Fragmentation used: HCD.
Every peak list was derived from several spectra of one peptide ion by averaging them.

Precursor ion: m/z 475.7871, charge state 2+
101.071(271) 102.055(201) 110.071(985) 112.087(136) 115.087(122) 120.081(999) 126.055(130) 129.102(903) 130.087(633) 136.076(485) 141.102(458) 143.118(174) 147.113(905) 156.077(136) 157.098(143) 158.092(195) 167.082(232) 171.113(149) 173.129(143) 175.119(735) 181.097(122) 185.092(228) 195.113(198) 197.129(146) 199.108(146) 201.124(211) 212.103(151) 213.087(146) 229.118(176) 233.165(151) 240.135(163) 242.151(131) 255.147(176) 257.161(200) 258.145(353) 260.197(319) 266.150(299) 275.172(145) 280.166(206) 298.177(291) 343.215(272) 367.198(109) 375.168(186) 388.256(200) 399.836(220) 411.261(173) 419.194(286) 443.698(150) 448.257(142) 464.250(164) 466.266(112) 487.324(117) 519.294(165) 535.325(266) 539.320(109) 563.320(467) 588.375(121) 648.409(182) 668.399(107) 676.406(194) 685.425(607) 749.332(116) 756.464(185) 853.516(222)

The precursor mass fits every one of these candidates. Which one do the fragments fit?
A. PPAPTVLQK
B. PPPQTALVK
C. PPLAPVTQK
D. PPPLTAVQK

A

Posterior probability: 99%
Fragment matches:
* 101.07 = imm. Q
* 129.10 = y1-H2O
* 130.09 = y1-NH3
* 147.11 = y1
* 195.11 = b2
* 257.16 = y2-H2O
* 258.15 = y2-NH3
* 266.15 = b3
* 275.17 = y2
* 280.17 = internal PTV-H2O
* 298.18 = internal PTV
* 343.22 = y6^2+
* 367.20 = internal PAPT
* 388.26 = y3
* 411.26 = internal PTVL
* 464.25 = b5
* 466.27 = internal PAPTV
* 487.32 = y4
* 535.33 = a6
* 539.32 = internal PTVLQ
* 563.32 = b6
* 588.38 = y5
* 648.41 = a7
* 668.40 = y6-NH3
* 676.41 = b7
* 685.43 = y6
* 756.46 = y7
* 853.52 = y8